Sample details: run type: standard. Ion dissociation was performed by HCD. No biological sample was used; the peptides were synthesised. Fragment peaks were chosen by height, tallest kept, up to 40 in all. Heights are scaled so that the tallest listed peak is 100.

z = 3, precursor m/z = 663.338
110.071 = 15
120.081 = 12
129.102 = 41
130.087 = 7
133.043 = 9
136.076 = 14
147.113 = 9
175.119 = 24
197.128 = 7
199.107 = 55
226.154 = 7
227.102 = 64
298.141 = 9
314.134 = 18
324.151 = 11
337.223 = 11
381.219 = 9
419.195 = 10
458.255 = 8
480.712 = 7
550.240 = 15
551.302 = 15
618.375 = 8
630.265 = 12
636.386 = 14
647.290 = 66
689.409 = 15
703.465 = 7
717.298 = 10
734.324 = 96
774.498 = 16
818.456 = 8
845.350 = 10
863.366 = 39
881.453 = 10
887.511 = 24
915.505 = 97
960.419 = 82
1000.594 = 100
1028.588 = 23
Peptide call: PEAPRLPPGIPESPSC[+57.0215]QR
Conf.: almost certain, 99%
Other contenders: -
Elemental formula: C85H138N26O27S
Calculated monoisotopic mass: 1986.9945 Da
Matched intensity: 79%
Backbone bonds with an ion: 10 of 17
Stretches of unproven order: P1-E2, P4-P7, P8-G9, S15-Q17
Explained peaks: 133.043: immonium C(cam), 175.119: y1, 199.107: a2, 227.102: b2, 298.141: b3, 314.134: internal PES, 324.151: y5^2, 381.219: b7^2, 458.255: b9^2, 480.712: y8^2, 550.240: y4, 618.375: internal PRLPPG, 630.265: y5-NH3, 647.290: y5, 717.298: y6-NH3, 734.324: y6, 845.350: y7-H2O, 863.366: y7, 881.453: y16^2, 887.511: a9, 915.505: b9, 960.419: y8, 1000.594: a10, 1028.588: b10